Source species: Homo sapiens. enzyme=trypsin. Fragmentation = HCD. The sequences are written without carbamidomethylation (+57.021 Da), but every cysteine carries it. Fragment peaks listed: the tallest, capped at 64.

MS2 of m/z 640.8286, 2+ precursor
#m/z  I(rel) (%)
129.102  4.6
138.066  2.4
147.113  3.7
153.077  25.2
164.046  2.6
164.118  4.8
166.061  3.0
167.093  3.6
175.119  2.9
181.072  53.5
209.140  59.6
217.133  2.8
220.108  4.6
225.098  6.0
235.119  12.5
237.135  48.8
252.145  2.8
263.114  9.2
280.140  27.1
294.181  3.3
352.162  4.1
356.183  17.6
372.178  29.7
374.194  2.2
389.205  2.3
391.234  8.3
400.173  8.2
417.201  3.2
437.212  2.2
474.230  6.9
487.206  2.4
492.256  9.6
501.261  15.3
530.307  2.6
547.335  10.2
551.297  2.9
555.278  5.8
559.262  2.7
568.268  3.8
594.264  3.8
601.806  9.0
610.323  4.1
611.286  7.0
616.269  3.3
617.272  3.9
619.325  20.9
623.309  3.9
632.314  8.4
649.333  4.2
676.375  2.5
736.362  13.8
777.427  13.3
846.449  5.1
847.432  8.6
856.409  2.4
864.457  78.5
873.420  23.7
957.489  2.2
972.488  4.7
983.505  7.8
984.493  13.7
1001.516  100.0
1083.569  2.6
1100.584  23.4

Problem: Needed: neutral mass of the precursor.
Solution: From (m/z − 1.00728) × 2 we get 1279.643 Da.

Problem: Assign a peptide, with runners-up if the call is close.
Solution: (+43.01)-HVHSTERPFK
Chance of being right: 0.99

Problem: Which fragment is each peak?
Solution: 147.113 [y(1)], 294.181 [y(2)], 391.234 [y(3)], 547.335 [y(4)], 676.375 [y(5)], 777.427 [y(6)], 864.457 [y(7)], 1001.516 [y(8)], 501.261 [y(8)++], 1100.584 [y(9)], 181.072 [b(1)], 280.140 [b(2)], 417.201 [b(3)], 129.102 [y(1)-H2O], 530.307 [y(4)-NH3], 846.449 [y(7)-H2O], 847.432 [y(7)-NH3], 983.505 [y(8)-H2O], 984.493 [y(8)-NH3], 492.256 [y(8)-H2O++], 559.262 [b(9)-NH3++], 153.077 [a(1)], 252.145 [a(2)], 389.205 [a(3)], 632.314 [parent-NH3++], 209.140 [int(VH-CO)], 225.098 [int(HS)], 237.135 [int(VH)], 474.230 [int(STER)]

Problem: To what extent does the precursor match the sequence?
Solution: By calculation the m/z is 640.8284, which means an error of +0.4 ppm.

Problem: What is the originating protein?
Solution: Vascular endothelial zinc finger 1 (VEZF1, Q14119), residues 253 to 262.

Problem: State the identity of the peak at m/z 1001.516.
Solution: Assignment for m/z 1001.516: y(8), i.e. the last 8 residues (HSTERPFK), charge 1+.